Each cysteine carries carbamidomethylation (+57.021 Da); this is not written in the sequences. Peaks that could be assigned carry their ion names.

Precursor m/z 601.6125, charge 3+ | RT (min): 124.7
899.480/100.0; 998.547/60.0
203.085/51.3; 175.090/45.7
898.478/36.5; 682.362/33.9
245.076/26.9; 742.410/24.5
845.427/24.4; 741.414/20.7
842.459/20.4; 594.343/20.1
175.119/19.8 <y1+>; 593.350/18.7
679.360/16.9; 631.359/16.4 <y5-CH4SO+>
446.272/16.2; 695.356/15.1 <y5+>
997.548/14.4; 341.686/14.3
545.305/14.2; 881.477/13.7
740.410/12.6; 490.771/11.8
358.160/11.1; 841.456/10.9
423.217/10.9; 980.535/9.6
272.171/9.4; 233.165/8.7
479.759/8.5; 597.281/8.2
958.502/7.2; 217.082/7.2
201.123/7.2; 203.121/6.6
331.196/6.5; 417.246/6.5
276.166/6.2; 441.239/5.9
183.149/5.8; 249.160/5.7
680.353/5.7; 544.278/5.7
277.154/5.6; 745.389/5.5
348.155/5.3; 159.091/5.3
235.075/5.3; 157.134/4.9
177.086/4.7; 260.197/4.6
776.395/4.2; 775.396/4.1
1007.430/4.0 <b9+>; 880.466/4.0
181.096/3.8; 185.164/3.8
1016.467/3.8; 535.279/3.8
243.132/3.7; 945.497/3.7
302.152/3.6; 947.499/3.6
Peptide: MPPYFEGGQTPLYM[Oxidation]R, probability 55%
Precursor neutral mass: 1801.816 Da

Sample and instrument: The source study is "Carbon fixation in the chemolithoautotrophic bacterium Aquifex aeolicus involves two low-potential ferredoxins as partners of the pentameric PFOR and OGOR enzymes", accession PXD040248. The sample under study is from Aquifex aeolicus. Experimental condition: strain: VF5; material: cells; medium: SME mineral medium with thiosulfate under H2/CO2; time: late exponential phase; extract: total protein extract (5% SDS), S-Trap digestion. Proteolysis was carried out with trypsin. Acquisition: HCD on Q Exactive.